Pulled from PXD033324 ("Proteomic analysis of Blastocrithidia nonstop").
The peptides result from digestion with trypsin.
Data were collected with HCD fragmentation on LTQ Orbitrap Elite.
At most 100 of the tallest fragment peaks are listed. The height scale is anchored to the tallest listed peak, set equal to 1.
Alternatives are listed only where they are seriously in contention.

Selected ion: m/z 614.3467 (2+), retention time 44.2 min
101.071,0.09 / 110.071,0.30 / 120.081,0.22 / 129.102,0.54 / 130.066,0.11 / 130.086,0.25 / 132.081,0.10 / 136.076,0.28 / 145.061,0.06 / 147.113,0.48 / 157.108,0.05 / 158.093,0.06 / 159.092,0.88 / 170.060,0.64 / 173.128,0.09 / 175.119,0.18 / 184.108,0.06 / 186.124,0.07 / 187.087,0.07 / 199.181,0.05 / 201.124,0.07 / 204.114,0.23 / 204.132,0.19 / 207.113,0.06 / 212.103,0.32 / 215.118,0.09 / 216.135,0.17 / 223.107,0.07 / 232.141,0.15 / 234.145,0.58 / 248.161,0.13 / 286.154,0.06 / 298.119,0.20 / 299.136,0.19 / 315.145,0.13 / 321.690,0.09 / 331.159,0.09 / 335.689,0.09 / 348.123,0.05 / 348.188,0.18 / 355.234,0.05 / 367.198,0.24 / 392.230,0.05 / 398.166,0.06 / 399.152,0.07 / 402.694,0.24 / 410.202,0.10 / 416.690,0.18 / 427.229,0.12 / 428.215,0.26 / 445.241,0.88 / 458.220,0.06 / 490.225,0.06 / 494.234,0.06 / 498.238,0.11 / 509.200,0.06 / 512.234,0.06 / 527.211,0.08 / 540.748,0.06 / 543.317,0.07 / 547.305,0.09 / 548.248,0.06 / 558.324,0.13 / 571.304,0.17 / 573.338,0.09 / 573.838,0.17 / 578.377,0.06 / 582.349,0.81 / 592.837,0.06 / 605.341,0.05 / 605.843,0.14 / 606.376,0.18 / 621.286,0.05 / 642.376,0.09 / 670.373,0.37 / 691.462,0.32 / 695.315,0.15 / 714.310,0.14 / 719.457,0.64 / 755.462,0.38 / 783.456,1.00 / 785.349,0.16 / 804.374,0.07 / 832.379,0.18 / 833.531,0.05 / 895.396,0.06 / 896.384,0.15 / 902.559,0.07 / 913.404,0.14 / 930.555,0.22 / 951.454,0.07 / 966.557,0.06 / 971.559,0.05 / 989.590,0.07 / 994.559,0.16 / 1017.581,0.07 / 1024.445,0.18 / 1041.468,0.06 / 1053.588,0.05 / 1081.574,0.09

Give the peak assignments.
y1 at 147.11; y2 at 234.15; y3 at 348.19; y4 at 445.24; y5 at 558.32; b4 at 458.22; b5 at 571.30; b5 2+ at 286.15; b6 at 670.37; b6 2+ at 335.69; b7 at 783.46; b7 2+ at 392.23; b9 at 994.56; b10 at 1081.57; y1-H2O at 129.10; y1-NH3 at 130.09; y2-H2O at 216.14; y3-NH3 at 331.16; y4-H2O at 427.23; y4-NH3 at 428.22; y10-H2O at 1053.59; b6-CH4SO at 606.38; b7-CH4SO at 719.46; b9-CH4SO at 930.56; b10-CH4SO at 1017.58; a6 at 642.38; a7 at 755.46; a9 at 966.56; precursor-CH4SO 2+ at 582.35; precursor-H2O 2+ at 605.34; precursor-NH3 2+ at 605.84; internal PNS at 299.14

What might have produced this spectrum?
RGPM[+15.9949]LVLPNSK (0.99)